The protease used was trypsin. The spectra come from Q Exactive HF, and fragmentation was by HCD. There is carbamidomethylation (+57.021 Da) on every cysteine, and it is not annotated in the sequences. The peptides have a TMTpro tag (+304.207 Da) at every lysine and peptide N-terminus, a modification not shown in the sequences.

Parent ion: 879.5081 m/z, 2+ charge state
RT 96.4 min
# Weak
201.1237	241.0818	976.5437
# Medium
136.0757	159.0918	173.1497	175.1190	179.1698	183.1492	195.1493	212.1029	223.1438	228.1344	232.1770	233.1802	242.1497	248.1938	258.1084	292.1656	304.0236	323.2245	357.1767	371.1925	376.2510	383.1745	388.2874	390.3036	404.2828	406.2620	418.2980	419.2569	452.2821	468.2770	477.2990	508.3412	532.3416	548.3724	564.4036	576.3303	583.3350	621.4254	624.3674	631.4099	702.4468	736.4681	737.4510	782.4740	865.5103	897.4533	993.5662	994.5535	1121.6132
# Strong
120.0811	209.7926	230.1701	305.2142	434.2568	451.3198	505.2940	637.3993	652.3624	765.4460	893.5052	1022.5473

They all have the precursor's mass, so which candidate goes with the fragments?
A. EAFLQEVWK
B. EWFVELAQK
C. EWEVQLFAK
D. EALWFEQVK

Answer: A
Matches among the b and y ions: 12 for A, 2 for B, 2 for C and 3 for D.

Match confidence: near certain
Ions assigned: {"y1": 451.3198, "b3": 652.3624, "b1": 434.2568, "b2": 505.2940, "y2": 637.3993, "cleaved tag": 305.2142, "imm F": 120.0811, "b6": 1022.5473, "b4": 765.4460, "b5": 893.5052, "a3": 624.3674, "a1": 406.2620, "imm W": 159.0918, "b7": 1121.6132, "y4": 865.5103, "y3": 736.4681, "a4": 737.4510, "internal LQ": 242.1497, "a2": 477.2990, "internal QE": 258.1084, "y5": 993.5662, "a6": 994.5535, "internal QEV": 357.1767, "internal LQE": 371.1925, "y5-NH3": 976.5437}